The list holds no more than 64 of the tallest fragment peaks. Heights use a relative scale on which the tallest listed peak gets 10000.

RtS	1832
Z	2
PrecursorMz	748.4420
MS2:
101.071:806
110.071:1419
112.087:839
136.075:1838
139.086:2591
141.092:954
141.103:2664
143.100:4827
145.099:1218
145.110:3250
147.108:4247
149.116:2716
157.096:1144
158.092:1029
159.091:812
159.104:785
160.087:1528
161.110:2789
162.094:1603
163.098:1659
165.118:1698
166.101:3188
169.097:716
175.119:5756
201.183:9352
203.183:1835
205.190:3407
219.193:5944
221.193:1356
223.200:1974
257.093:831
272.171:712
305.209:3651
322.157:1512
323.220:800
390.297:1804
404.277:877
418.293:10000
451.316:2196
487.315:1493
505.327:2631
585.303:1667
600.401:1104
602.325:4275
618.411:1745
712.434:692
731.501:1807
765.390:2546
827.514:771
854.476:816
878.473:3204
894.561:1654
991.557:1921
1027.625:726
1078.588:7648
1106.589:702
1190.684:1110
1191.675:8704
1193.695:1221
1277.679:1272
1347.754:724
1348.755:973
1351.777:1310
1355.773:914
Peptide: (itraq8)-LSILYPATTGR (0.75); (itraq8)-LSLLYPATTGR (0.25)
I/L variants: identical fragment masses.
Precursor neutral mass: 1494.869 Da
Fragment annotation (best match): 175.119 y1; 602.325 y6; 765.390 y7; 878.473 y8; 991.557 y9; 1078.588 y10; 418.293 b1; 505.327 b2; 618.411 b3; 731.501 b4; 894.561 b5; 158.092 y1-NH3; 585.303 y6-NH3; 487.315 b2-H2O; 600.401 b3-H2O; 390.297 a1; 112.087 R-NH3 immonium; 136.075 Y immonium

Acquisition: Sampled organism(s): Acanthochromis polyacanthus. Conditions of this sample: material: whole brain; time: juvenile, 5 weeks old; extract: protein, tryptic peptides, SCX fractionated; mixed channels: control and elevated CO2 (short-term, long-term, inter-generational) for sensitive and tolerant parental phenotypes. Digestion: trypsin. Instrument used: Q Exactive HF.